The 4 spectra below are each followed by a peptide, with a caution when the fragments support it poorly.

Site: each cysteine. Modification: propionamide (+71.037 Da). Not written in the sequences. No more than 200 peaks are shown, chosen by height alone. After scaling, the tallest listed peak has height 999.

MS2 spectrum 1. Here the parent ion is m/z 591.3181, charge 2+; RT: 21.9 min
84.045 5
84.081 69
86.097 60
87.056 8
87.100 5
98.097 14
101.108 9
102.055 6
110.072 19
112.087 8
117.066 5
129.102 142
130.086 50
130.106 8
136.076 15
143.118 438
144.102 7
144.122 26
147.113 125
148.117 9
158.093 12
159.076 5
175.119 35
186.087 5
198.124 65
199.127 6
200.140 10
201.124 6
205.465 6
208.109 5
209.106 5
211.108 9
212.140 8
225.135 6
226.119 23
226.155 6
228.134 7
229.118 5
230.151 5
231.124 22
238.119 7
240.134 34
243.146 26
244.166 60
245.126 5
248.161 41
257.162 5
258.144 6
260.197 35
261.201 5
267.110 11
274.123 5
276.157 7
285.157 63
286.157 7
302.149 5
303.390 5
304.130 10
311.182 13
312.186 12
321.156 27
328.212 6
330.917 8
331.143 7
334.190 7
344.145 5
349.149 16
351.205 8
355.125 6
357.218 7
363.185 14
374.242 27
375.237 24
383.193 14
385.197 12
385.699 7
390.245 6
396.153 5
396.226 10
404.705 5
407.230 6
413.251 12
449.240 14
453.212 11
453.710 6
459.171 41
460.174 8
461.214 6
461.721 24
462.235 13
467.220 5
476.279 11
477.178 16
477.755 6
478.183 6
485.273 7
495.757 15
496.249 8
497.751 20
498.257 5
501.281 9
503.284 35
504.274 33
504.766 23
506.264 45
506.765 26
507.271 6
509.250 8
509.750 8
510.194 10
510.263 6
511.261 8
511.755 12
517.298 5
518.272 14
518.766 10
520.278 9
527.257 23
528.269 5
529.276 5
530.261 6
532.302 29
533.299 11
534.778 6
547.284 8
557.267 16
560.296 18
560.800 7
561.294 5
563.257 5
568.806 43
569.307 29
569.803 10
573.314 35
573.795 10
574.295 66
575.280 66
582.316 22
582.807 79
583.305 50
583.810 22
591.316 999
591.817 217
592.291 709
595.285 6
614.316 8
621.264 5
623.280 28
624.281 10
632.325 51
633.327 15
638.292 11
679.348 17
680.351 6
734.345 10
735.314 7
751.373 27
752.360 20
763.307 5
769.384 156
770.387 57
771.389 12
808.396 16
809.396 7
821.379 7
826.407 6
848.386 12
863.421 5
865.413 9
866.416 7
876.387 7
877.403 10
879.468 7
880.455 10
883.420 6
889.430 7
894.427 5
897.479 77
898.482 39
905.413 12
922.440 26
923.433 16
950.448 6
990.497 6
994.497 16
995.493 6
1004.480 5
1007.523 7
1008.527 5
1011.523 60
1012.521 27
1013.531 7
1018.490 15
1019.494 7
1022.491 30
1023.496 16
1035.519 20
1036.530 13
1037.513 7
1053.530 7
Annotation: 147.113: y1 +K; 260.197: y2 +L; 374.242: y3 +N; 503.284: y4 +E; 560.296: y5 +G; 1011.523: y9; 506.264: y9++; 509.250: b5; 679.348: b7 +LG; 808.396: b8 +E; 404.705: b8++; 922.440: b9 +N; 461.721: b9++; 1035.519: b10 +L; 518.272: b10++; 129.102: y1-H2O; 130.086: y1-NH3; 357.218: y3-NH3; 485.273: y4-H2O; 994.497: y9-NH3; 497.751: y9-NH3++; 547.284: y10-NH3++; 905.413: b9-NH3; 453.212: b9-NH3++; 1018.490: b10-NH3; 509.750: b10-NH3++; 143.118: a2; 1007.523: a10; 582.316: parent-H2O++; 582.807: parent-NH3++; 591.316: parent++; 240.134: internal SLG-H2O; 258.144: internal SLG; 84.045: Imm-E-H2O; 84.081: Imm-K-NH3; 86.097: Imm-L/I; 87.056: Imm-N; 101.108: Imm-K; 102.055: Imm-E; 110.072: Imm-H; 87.100: Imm-L/I iso1; 130.106: y1-H2O iso1; 144.122: a2 iso1; 148.117: y1 iso1; 261.201: y2 iso1; 453.710: b9-NH3++ iso1; 498.257: y9-NH3++ iso1; 506.765: y9++ iso1; 507.271: y9++ iso2; 561.294: y5 iso1; 583.305: parent-NH3++ iso1; 583.810: parent-NH3++ iso2; 591.817: parent++ iso1; 680.351: b7 iso1; 809.396: b8 iso1; 995.493: y9-NH3 iso1; 1008.527: a10 iso1; 1012.521: y9 iso1; 1013.531: y9 iso2; 1019.494: b10-NH3 iso1; 1036.530: b10 iso1
Best hit: AVHNSLGENLK (tentative, 60%); or AHVNSLGENLK (doubtful, 15%)

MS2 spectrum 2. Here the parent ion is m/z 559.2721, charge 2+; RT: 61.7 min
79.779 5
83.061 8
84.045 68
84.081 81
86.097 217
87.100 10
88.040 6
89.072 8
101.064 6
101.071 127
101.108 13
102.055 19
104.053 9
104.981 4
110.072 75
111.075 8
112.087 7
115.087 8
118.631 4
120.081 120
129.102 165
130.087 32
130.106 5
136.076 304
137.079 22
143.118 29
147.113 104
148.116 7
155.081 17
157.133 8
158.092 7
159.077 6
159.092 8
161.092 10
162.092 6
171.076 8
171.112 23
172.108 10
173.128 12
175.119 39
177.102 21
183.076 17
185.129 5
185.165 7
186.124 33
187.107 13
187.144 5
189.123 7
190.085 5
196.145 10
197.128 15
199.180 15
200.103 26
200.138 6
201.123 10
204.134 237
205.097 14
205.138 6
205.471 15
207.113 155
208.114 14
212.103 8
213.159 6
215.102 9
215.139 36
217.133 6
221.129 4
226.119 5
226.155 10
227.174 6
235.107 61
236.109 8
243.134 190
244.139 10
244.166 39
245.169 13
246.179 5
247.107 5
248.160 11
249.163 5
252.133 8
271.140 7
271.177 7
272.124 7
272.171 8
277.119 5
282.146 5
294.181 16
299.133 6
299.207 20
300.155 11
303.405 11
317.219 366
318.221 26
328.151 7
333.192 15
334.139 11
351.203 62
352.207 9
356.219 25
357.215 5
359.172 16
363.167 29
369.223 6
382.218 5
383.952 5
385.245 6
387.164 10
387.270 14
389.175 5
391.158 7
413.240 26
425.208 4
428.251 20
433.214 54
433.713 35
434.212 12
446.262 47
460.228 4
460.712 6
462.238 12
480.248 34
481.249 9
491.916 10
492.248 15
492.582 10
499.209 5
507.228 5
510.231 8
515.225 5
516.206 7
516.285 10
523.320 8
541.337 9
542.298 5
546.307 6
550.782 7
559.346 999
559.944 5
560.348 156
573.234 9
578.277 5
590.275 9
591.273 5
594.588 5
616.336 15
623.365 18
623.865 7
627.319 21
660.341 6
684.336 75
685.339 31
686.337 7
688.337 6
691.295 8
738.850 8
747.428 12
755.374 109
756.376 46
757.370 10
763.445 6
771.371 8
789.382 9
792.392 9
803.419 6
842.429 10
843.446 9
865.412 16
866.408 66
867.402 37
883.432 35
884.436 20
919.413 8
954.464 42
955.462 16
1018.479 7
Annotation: 147.113: y1 +K; 294.181: y2 +F; 351.203: y3 +G; 480.248: y4 +E; 627.319: y5 +F; 684.336: y6 +G; 755.374: y7 +A; 883.432: y8 +Q; 954.464: y9 +A; 235.107: b2 +YA; 363.167: b3 +Q; 129.102: y1-H2O; 130.087: y1-NH3; 333.192: y3-H2O; 462.238: y4-H2O; 866.408: y8-NH3; 433.214: y8-H2O++; 207.113: a2; 271.140: internal AQA; 334.139: internal GFE; 84.045: Imm-E-H2O; 84.081: Imm-K-NH3; 101.071: Imm-Q; 101.108: Imm-K; 102.055: Imm-E; 120.081: Imm-F; 136.076: Imm-Y; 130.106: y1-H2O iso1; 137.079: Imm-Y iso1; 148.116: y1 iso1; 208.114: a2 iso1; 236.109: b2 iso1; 352.207: y3 iso1; 433.713: y8-H2O++ iso1; 434.212: y8-H2O++ iso2; 481.249: y4 iso1; 685.339: y6 iso1; 686.337: y6 iso2; 756.376: y7 iso1; 884.436: y8 iso1; 955.462: y9 iso1
Best hit: YAQAGFEGFK (confident, 99%)
Molecular formula: C53H72N12O15
Calculated mass: 1116.5240 Da

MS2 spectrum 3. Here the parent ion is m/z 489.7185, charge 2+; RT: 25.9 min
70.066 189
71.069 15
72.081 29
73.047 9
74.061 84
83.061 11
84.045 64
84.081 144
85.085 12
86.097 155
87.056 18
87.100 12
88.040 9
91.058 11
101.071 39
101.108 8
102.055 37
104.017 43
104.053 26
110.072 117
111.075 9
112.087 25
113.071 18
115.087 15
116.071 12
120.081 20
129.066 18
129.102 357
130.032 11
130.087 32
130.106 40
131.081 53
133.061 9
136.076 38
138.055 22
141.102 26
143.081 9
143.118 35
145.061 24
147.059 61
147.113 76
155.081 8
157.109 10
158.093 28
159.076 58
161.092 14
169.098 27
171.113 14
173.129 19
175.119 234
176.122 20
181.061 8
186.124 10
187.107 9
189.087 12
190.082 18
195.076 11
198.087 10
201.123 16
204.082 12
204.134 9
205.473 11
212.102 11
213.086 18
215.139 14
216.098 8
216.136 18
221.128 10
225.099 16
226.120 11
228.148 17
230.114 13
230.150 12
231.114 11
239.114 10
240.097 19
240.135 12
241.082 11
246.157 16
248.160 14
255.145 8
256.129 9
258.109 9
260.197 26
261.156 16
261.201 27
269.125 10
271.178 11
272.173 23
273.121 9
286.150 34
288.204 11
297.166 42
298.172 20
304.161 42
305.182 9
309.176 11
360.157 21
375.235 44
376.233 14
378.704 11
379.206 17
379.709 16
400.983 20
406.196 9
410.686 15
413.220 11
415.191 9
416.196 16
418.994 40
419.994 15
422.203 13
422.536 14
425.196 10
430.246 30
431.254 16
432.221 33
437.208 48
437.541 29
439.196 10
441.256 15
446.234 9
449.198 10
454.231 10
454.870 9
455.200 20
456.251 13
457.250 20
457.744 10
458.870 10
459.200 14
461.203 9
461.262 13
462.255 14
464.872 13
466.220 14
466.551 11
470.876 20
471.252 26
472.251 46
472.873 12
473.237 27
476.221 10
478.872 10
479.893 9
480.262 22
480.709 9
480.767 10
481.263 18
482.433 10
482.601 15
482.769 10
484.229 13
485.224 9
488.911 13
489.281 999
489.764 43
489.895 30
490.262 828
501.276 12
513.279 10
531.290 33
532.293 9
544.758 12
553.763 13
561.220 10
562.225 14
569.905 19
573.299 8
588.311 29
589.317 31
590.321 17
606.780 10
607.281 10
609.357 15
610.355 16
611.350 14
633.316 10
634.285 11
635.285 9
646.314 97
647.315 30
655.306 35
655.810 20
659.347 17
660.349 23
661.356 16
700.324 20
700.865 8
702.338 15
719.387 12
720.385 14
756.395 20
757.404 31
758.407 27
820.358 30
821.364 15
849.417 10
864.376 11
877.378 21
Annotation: 175.119: y1 +R; 304.161: y2 +E; 432.221: y3 +Q; 531.290: y4 +V; 646.314: y5 +D; 820.358: y6 +C; 410.686: y6++; 877.378: y7 +G; 439.196: y7++; 159.076: b2 +TG; 157.109: y1-H2O; 158.093: y1-NH3; 286.150: y2-H2O; 415.191: y3-NH3; 513.279: y4-H2O; 74.061: a1; 131.081: a2; 480.709: parent-H2O++; 72.081: Imm-V; 84.045: Imm-E-H2O; 88.040: Imm-D; 101.071: Imm-Q; 102.055: Imm-E; 112.087: Imm-R-NH3; 176.122: y1 iso1; 532.293: y4 iso1; 647.315: y5 iso1; 821.364: y6 iso1
Best hit: TGCDVQER (confident, 99%)
Molecular formula: C37H63N13O16S
Calculated mass: 977.4236 Da

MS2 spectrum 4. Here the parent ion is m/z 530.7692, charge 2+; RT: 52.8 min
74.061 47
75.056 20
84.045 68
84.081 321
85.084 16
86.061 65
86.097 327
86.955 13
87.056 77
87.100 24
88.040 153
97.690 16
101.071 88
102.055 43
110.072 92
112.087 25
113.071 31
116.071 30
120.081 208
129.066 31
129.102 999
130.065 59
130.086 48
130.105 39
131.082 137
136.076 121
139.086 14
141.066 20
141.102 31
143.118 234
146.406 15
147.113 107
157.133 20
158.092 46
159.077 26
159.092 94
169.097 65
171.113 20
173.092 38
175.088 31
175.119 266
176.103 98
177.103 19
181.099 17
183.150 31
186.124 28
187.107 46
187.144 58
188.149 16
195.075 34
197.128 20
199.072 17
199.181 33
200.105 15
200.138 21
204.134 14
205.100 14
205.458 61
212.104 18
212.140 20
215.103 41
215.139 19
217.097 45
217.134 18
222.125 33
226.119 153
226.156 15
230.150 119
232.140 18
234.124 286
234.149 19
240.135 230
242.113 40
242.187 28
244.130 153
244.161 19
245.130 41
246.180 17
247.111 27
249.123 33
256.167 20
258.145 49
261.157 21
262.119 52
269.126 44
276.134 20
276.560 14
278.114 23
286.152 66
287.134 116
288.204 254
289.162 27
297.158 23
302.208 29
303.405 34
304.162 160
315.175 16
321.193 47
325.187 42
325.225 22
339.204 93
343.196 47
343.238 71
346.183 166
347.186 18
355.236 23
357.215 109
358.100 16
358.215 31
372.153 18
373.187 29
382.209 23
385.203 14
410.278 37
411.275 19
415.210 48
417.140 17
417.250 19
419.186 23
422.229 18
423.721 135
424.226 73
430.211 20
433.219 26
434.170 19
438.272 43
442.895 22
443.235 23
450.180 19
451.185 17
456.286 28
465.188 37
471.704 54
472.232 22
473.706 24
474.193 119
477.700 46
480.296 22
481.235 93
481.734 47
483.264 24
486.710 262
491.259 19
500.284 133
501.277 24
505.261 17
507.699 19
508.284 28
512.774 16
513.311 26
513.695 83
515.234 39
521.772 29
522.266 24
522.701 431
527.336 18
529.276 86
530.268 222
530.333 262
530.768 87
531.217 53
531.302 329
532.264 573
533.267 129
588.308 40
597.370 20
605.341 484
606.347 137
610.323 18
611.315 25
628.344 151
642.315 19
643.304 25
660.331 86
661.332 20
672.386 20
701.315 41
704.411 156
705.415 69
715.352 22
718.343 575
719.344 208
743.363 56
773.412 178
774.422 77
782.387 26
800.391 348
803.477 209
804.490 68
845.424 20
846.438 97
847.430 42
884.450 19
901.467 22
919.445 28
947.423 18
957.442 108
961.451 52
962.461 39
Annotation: 175.119: y1 +R; 289.162: y2 +N; 346.183: y3 +G; 718.343: y5 +WW; 846.438: y6 +K; 423.721: y6++; 481.235: y7++ +D; 215.103: b2 +VD; 343.196: b3 +K; 715.352: b5 +WW; 158.092: y1-NH3; 515.234: y4-NH3; 701.315: y5-NH3; 415.210: y6-NH3++; 472.232: y7-H2O++; 325.187: b3-H2O; 187.107: a2; 530.768: parent++; 84.081: Imm-K-NH3; 87.056: Imm-N; 88.040: Imm-D; 112.087: Imm-R-NH3; 159.092: Imm-W; 85.084: Imm-K-NH3 iso1; 347.186: y3 iso1; 424.226: y6++ iso1; 481.734: y7++ iso1; 719.344: y5 iso1
Best hit: VDKWWGNR (confident, 99%)
Molecular formula: C49H69N15O12
Calculated mass: 1059.5250 Da

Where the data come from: Material from Homo sapiens was analysed. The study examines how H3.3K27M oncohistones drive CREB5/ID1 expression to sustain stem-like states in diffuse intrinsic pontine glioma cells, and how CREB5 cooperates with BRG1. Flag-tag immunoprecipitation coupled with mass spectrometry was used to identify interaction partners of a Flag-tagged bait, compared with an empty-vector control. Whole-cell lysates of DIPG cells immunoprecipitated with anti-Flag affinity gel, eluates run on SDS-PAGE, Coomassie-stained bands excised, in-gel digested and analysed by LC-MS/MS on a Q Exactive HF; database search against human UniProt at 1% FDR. The sample: material: anti-Flag immunoprecipitate from whole-cell lysate; extract: Flag affinity pull-down, SDS-PAGE gel bands. Digestion was done with trypsin. Precursors were fragmented using HCD; instrument: Q Exactive HF.